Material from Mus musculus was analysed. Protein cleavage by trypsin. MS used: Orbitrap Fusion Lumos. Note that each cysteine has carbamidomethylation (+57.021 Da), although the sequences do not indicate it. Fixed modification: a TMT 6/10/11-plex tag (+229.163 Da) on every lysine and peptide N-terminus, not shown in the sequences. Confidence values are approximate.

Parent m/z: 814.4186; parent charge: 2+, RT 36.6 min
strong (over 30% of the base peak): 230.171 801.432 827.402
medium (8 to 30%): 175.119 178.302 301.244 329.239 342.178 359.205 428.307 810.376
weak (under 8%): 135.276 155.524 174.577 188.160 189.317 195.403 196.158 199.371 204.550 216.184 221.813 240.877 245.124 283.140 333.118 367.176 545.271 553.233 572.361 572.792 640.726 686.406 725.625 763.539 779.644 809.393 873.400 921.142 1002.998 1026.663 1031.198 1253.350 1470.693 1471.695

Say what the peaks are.
175.119 y1; 359.205 y3; 545.271 y5; 827.402 y8; 329.239 b1; 428.307 b2; 572.361 b4; 686.406 b5; 801.432 b6; 245.124 y2-17; 342.178 y3-17; 809.393 y8-18; 810.376 y8-17; 301.244 a1; 283.140 int PAN; 230.171 cleaved tag

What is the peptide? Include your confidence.
VVSGNDPANGEPSR
Match confidence: 0.99

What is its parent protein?
Microtubule-associated protein 1A (Map1a, Q9QYR6), residues 2694 to 2707.